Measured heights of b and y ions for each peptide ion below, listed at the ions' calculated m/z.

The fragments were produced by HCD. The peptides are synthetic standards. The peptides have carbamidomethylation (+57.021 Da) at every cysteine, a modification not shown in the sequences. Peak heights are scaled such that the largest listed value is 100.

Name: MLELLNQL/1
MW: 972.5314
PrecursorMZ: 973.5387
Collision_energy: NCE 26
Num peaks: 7
245.132 16 b2
260.160 19 y2
374.174 50 b3
487.258 100 b4
600.343 73 b5
714.385 42 b6
842.444 53 b7

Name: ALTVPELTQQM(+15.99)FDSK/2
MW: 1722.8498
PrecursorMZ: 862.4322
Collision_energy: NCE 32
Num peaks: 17
147.113 5 y1
185.128 39 b2
234.145 16 y2
286.176 84 b3
349.172 10 y3
385.245 3 b4
496.240 7 y4
643.276 8 y5
670.314 41 y11 2+
719.848 3 y12 2+
771.334 11 y6
899.393 8 y7
1000.440 23 y8
1113.525 18 y9
1242.567 10 y10
1339.620 100 y11
1438.688 3 y12

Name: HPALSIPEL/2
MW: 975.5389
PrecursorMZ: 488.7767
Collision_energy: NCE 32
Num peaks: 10
132.102 44 y1
235.119 66 b2
261.145 9 y2
306.156 7 b3
358.197 100 y3
358.708 3 b7 2+
419.240 17 b4
506.272 39 b5
619.356 91 b6
845.452 16 b8

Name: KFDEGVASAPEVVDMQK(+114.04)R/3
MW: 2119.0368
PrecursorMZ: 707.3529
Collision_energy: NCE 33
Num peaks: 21
175.119 14 y1
338.682 3 y4 2+
391.198 3 b3
417.257 8 y2
445.729 4 y6 2+
520.240 5 b4
545.315 21 y3
577.262 4 b5
608.311 21 y9 2+
676.356 58 y4
747.367 18 b7
788.372 4 b15 2+
791.383 100 y5
834.399 15 b8
890.451 80 y6
905.436 56 b9
989.520 42 y7
1118.562 20 y8
1131.532 33 b11
1215.615 27 y9
1230.600 10 b12

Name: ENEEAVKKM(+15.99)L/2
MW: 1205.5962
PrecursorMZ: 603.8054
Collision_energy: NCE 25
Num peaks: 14
244.093 33 b2
279.137 33 y2
373.135 33 b3
407.232 33 y3
482.263 67 y8 2+
535.327 67 y4
538.258 100 b9 2+
539.284 100 y9 2+
573.215 33 b5
634.396 67 y5
705.433 67 y6
834.475 67 y7
928.473 67 b8
963.518 67 y8

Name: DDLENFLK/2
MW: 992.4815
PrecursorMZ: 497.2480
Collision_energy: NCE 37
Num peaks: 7
147.113 100 y1
231.061 67 b2
260.197 56 y2
407.265 32 y3
521.308 46 y4
650.351 81 y5
763.435 38 y6

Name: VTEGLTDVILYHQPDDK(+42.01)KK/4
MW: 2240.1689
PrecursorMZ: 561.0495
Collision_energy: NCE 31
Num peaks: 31
147.113 15 y1
201.123 28 b2
223.160 2 y3 2+
258.145 2 y6 3+
275.208 7 y2
386.714 2 y6 2+
387.187 14 b4
438.566 3 y10 3+
445.313 19 y3
476.261 7 y11 3+
500.271 10 b5
519.272 43 y8 2+
560.340 15 y4
600.804 48 y9 2+
601.319 37 b6
657.346 100 y10 2+
675.367 2 y5
713.888 81 y11 2+
716.346 24 b7
763.422 40 y12 2+
772.420 83 y6
815.415 10 b8
820.936 35 y13 2+
871.460 58 y14 2+
900.479 15 y7
928.002 8 y15 2+
928.499 10 b9
956.512 25 y16 2+
1037.537 21 y8
1200.601 12 y9
1313.685 9 y10

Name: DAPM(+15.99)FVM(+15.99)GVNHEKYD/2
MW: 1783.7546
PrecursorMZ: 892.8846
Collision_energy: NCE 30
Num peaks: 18
187.071 6 b2
284.124 11 b3
297.108 8 y2
425.203 25 y3
431.159 15 b4
554.246 13 y4
578.228 12 b5
677.296 12 b6
691.305 9 y5
751.326 6 y12 2+
799.853 100 y13 2+
805.348 24 y6
826.366 6 b14 2+
835.371 6 y14 2+
961.437 23 y8
1108.473 24 y9
1207.541 15 y10
1354.610 17 y11

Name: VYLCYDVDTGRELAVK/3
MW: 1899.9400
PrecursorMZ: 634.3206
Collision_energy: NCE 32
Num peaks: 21
147.113 37 y1
246.181 22 y2
263.139 78 b2
317.218 10 y3
376.223 5 b3
430.302 5 y4
437.261 14 y8 2+
544.309 20 y10 2+
559.345 2 y5
601.822 18 y11 2+
683.354 51 y12 2+
763.369 100 y13 2+
772.468 8 y7
819.911 85 y14 2+
873.515 27 y8
901.443 20 y15 2+
988.542 26 y9
1087.611 16 y10
1202.638 18 y11
1365.701 17 y12
1525.732 1 y13

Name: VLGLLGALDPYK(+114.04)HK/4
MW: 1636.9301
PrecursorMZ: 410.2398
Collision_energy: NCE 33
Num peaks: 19
147.113 6 y1
213.160 28 b2
270.181 69 b3
284.172 16 y2
345.190 3 y4 2+
383.265 18 b4
393.716 100 y5 2+
451.230 24 y6 2+
507.772 9 y7 2+
526.310 21 y3
543.291 7 y8 2+
553.371 4 b6
571.801 11 y9 2+
624.408 1 b7
628.343 1 y10 2+
689.373 19 y4
786.426 61 y5
901.453 13 y6
1014.537 3 y7

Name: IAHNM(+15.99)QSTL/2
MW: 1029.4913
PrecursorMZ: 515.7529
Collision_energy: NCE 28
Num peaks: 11
132.102 52 y1
185.128 11 b2
233.150 89 y2
322.187 14 b3
356.166 33 b6 2+
399.682 25 b7 2+
450.206 22 b8 2+
583.266 21 b5
711.324 100 b6
798.356 54 b7
899.404 48 b8

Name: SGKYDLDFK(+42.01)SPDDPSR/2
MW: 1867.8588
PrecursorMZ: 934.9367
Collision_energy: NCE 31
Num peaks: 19
175.119 5 y1
273.156 5 b3
359.204 100 y3
436.219 7 b4
474.231 18 y4
551.246 20 b5
664.330 5 b6
686.310 21 y6
773.342 31 y7
779.357 7 b7
926.425 6 b8
943.448 22 y8
1090.516 25 y9
1096.531 8 b9
1205.543 32 y10
1318.627 7 y11
1433.654 19 y12
1510.670 6 b13
1596.718 7 y13

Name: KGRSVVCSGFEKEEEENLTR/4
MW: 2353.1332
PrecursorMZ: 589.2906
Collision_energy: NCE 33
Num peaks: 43
175.119 93 y1
215.132 8 b4 2+
264.666 33 b5 2+
276.167 75 y2
314.200 85 b6 2+
342.225 5 b3
389.251 60 y3
394.216 45 b7 2+
429.257 3 b4
437.732 20 b8 2+
466.243 23 b9 2+
488.914 8 b13 3+
503.294 100 y4
528.325 43 b5
531.928 8 b14 3+
539.777 25 b10 2+
574.283 50 y9 2+
574.942 3 b15 3+
576.590 5 y14 3+
604.298 45 b11 2+
617.956 5 b16 3+
627.394 47 b6
632.336 78 y5
638.804 18 y10 2+
668.346 12 b12 2+
712.339 18 y11 2+
732.867 10 b13 2+
740.849 45 y12 2+
742.687 30 y19 3+
761.379 63 y6
784.365 73 y13 2+
797.388 5 b14 2+
861.909 8 b15 2+
864.381 50 y14 2+
890.421 58 y7
913.915 5 y15 2+
926.431 5 b16 2+
931.478 8 b9
983.452 5 b17 2+
1019.464 58 y8
1078.546 3 b10
1147.559 15 y9
1207.589 5 b11

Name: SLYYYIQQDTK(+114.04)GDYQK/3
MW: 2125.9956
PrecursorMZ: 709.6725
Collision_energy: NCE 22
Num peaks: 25
147.113 3 y1
201.123 32 b2
275.171 1 y2
364.187 21 b3
426.714 2 y6 2+
438.235 4 y3
477.238 3 y7 2+
527.250 5 b4
534.751 2 y8 2+
553.262 2 y4
598.781 4 y9 2+
610.283 11 y5
662.810 13 y10 2+
690.313 3 b5
719.352 25 y11 2+
800.884 59 y12 2+
803.397 2 b6
852.421 3 y6
882.415 69 y13 2+
953.469 4 y7
963.947 100 y14 2+
1068.496 5 y8
1196.554 5 y9
1324.613 5 y10
1437.697 1 y11